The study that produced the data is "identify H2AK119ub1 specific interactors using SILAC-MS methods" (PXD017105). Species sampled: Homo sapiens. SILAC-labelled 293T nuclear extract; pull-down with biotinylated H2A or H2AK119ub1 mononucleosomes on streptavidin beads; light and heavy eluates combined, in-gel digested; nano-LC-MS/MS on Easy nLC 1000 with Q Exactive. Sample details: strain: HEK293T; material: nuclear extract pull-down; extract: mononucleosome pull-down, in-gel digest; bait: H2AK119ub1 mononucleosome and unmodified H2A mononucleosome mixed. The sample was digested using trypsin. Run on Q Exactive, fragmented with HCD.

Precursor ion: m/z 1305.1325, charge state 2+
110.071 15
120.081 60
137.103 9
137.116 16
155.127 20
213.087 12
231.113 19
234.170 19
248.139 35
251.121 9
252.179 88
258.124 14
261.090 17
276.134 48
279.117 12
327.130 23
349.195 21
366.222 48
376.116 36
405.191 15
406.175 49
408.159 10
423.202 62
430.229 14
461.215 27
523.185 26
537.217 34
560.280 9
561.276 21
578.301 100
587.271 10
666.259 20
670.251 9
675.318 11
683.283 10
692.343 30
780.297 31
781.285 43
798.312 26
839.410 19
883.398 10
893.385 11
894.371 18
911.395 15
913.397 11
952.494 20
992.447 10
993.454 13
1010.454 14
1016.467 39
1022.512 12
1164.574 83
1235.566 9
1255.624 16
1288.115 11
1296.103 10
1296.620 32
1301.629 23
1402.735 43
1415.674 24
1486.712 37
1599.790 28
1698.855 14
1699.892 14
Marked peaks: 155.127: y1 +K[Label:13C(6)15N(2)] | 252.179: y2 +P | 366.222: y3 +N | 578.301: y5 +PD | 692.343: y6 +N | 839.410: y7 +F | 952.494: y8 +I | 1164.574: y10 +PD | 1301.629: y11 +H | 1415.674: y12 +N | 1486.712: y13 +A | 1599.790: y14 +L | 1698.855: y15 +V | 276.134: b2 +QF | 423.202: b3 +F | 683.283: b5 +ME | 798.312: b6 +D | 911.395: b7 +I | 1010.454: b8 +V | 137.116: y1-H2O | 234.170: y2-H2O | 349.195: y3-NH3 | 561.276: y5-NH3 | 675.318: y6-NH3 | 258.124: b2-H2O | 405.191: b3-H2O | 406.175: b3-NH3 | 537.217: b4-NH3 | 666.259: b5-NH3 | 780.297: b6-H2O | 781.285: b6-NH3 | 893.385: b7-H2O | 894.371: b7-NH3 | 992.447: b8-H2O | 248.139: a2 | 883.398: a7 | 1296.620: p-NH3^2 | 213.087: internal PD | 251.121: internal FM-CO | 261.090: internal ME | 279.117: internal FM | 327.130: internal NPD | 376.116: internal MED | 408.159: internal FME | 523.185: internal FMED | 110.071: Imm-H | 120.081: Imm-F
Peptide matches:
- QFFMEDIVLANHPDIFNPDNPK[Label:13C(6)15N(2)]: 99%
Modifications: a heavy SILAC label on K22 | Backbone bonds with an ion: 17 of 21 | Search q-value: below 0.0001 | Measured neutral mass: 2608.250 Da | Order taken from the database: Q1-F2, M4-E5, P13-D14, P18-D19